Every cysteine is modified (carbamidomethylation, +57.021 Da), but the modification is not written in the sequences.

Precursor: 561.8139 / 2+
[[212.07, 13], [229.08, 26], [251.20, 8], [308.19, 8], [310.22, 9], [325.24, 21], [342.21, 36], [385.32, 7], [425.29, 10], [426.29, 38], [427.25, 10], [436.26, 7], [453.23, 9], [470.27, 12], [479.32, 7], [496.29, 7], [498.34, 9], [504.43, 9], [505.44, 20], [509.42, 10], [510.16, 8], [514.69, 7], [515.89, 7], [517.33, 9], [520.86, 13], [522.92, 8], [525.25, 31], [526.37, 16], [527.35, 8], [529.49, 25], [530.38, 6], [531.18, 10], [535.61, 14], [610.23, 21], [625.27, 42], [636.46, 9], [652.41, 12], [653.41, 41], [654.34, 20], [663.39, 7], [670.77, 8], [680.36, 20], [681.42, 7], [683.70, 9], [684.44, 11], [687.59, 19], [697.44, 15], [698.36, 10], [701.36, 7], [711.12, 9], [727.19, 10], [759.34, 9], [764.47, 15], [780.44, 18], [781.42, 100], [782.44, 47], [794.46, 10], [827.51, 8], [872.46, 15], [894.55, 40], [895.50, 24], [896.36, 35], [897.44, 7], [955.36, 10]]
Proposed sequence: NNIQQVFQK(+4) (very strong)
Modified residues: a SILAC label on K9; Formula: C49H75[2H]4N15O15; Error: +0.1 ppm; Bonds covered: 5 of 8; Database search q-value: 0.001; Protein match: Conserved oligomeric Golgi complex subunit 3 (COG3, Q96JB2); Stretches of unproven order: F7-K9
Explained peaks: 426.29 (y3+), 525.25 (y4+), 653.41 (y5+), 781.42 (y6+), 894.55 (y7+), 229.08 (b2+), 342.21 (b3+), 470.27 (b4+), 697.44 (b6+), 764.47 (y6-NH3+), 212.07 (b2-NH3+), 325.24 (b3-NH3+), 453.23 (b4-NH3+), 680.36 (b6-NH3+), 827.51 (b7-NH3+), 427.25 (y3+ M+1), 654.34 (y5+ M+1), 681.42 (b6-NH3+ M+1), 782.44 (y6+ M+1), 895.50 (y7+ M+1)

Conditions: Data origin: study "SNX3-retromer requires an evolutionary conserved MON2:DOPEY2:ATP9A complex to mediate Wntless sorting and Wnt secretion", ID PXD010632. In terms of species, the sample is from Homo sapiens. Sample conditions: strain: RPE-1; material: cell lysate; extract: GFP nanotrap immunoprecipitation; silac channels: GFP (light), GFP-SNX3 (medium), GFP-SNX12 (heavy). The peptides result from digestion with trypsin. Acquired on LTQ Orbitrap Velos with CID. Fragment tolerance: 0.5 m/z.